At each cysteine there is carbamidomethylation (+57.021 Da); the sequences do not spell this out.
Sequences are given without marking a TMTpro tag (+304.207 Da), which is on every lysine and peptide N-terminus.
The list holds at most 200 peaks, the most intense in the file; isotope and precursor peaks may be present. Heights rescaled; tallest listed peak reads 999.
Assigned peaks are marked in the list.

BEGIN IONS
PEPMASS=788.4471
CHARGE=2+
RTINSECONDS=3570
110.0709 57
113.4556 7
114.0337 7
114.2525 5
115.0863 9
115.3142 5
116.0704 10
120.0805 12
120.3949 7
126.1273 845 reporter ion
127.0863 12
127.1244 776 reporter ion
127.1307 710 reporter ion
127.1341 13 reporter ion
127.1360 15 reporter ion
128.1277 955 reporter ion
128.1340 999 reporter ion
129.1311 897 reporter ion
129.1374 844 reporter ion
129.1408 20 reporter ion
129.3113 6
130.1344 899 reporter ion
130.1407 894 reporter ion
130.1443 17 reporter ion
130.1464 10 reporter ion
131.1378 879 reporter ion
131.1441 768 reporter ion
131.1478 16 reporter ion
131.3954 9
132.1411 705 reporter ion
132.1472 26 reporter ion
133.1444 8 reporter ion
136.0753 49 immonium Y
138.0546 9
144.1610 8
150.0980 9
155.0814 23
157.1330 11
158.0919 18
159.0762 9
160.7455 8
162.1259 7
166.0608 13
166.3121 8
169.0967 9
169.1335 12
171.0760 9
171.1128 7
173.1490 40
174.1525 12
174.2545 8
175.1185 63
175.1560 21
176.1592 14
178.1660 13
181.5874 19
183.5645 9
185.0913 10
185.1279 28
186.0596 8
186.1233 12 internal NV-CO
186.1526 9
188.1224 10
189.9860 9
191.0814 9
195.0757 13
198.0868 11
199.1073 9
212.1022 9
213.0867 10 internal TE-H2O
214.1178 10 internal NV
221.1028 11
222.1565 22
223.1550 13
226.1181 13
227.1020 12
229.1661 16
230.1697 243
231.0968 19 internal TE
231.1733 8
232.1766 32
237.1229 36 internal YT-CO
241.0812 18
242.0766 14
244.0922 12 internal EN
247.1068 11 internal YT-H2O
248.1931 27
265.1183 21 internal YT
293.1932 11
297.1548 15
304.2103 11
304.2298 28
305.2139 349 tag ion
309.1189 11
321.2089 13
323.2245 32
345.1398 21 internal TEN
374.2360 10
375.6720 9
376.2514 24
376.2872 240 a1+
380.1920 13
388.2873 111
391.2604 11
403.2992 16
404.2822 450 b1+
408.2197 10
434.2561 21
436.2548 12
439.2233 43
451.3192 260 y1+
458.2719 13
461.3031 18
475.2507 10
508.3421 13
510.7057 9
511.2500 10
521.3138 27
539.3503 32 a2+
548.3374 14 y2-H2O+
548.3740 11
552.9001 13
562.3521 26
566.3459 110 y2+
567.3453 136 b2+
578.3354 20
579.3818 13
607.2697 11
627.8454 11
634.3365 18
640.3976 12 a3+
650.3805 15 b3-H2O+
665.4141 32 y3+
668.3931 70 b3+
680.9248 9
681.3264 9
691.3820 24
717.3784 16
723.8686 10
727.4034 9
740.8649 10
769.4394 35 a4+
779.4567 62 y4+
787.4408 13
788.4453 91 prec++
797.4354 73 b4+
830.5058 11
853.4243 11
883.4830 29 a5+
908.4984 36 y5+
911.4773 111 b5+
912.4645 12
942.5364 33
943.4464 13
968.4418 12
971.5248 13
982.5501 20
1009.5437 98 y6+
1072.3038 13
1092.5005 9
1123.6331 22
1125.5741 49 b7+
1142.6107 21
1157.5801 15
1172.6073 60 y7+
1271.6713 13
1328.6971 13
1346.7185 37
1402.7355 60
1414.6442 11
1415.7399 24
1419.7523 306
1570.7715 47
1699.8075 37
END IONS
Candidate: VYTENVDK
Estimated probability: 99%
Other candidates: none in contention
Mods: only the fixed ones | Molecular formula: C58[13C]14H116N12[15N]4O22 | Protein match: Extended synaptotagmin-2 (Esyt2, Q3TZZ7) | Organism: Mus musculus | Order not fixed by the main ion series: none

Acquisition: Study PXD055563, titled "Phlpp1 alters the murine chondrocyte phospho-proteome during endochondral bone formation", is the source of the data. Origin (species): Mus musculus. The sample: material: chondrocytes; extract: total protein (unenriched); fraction: 02. Peptides were generated by digestion with trypsin. Recorded on Orbitrap Fusion Lumos.